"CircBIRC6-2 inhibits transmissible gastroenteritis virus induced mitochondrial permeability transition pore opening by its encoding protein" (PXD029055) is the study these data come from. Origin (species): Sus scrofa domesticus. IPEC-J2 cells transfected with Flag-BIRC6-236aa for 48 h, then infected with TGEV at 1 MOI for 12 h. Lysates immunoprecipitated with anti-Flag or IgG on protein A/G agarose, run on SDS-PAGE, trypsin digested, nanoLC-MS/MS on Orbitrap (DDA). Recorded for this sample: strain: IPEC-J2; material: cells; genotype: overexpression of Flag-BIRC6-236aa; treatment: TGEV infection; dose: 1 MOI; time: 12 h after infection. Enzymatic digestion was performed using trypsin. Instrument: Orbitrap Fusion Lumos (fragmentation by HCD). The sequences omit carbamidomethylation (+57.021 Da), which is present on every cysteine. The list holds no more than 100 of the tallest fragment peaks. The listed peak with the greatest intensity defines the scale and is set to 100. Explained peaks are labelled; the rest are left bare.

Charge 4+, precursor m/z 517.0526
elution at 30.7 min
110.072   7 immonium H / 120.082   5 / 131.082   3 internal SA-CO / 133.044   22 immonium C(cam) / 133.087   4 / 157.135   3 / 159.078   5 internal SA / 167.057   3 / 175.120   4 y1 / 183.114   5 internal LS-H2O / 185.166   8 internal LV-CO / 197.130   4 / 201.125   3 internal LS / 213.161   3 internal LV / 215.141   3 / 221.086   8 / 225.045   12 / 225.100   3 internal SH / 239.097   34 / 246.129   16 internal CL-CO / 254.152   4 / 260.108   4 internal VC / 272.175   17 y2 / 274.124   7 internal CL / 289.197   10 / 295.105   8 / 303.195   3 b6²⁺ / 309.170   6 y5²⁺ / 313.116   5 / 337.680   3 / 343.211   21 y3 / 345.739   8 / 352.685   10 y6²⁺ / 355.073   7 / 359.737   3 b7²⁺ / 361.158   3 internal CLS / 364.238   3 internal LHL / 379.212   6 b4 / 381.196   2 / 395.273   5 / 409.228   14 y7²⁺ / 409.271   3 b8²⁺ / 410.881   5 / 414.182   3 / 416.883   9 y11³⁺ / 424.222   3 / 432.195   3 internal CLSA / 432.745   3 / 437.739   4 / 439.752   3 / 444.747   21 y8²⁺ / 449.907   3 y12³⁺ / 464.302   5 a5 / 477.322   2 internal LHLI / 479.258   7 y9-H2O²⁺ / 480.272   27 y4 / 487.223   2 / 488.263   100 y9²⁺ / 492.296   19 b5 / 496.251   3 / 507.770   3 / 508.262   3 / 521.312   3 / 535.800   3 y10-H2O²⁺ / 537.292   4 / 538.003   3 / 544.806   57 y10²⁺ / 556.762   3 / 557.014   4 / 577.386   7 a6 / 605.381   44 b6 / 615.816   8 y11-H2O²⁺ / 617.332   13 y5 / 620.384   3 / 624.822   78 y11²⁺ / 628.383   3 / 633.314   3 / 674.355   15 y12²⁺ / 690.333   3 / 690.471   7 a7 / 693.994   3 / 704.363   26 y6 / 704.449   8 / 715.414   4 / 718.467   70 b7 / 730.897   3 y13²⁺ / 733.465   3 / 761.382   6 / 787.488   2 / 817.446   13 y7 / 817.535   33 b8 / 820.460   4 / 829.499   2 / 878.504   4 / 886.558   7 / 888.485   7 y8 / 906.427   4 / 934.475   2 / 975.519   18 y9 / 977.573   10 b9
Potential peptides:
* GALHLILVCLSALSHHAPR (probable)
Mods: only the fixed ones; Molecular formula: C92H153N29O23S; Observed mass: 2064.181 Da; Order not shown by the fragments: G1-H4